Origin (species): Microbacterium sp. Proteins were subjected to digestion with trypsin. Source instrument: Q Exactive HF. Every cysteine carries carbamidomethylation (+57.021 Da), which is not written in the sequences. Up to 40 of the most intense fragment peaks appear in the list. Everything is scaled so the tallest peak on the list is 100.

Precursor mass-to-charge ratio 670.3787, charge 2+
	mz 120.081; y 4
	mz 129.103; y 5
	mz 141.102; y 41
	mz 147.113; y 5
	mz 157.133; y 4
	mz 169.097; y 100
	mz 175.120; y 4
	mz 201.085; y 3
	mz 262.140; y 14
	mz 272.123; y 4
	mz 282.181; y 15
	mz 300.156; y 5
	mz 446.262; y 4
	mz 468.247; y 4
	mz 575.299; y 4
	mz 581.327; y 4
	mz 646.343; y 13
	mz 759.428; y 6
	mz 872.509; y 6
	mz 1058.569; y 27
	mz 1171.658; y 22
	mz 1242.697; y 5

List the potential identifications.
PAIGELIAEAIDK, 99%

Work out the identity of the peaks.
147.113  y1 +K
262.140  y2 +D
446.262  y4 +AI
575.299  y5 +E
646.343  y6 +A
759.428  y7 +I
872.509  y8 +L
1058.569  y10 +GE
1171.658  y11 +I
1242.697  y12 +A
169.097  b2 +PA
282.181  b3 +I
468.247  b5 +GE
581.327  b6 +L
129.103  y1-H2O
141.102  a2
201.085  int AE
272.123  int AEA
300.156  int IGE

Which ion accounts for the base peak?
m/z 169.097 is identified as b2, representing the first 2 residues (PA), charge 1+.

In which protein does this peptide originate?
Chaperonin GroEL (groL1, A0A4Y3QIR6, Microbacterium testaceum), residues 154 to 166 (other genes whose proteins hold it: 4).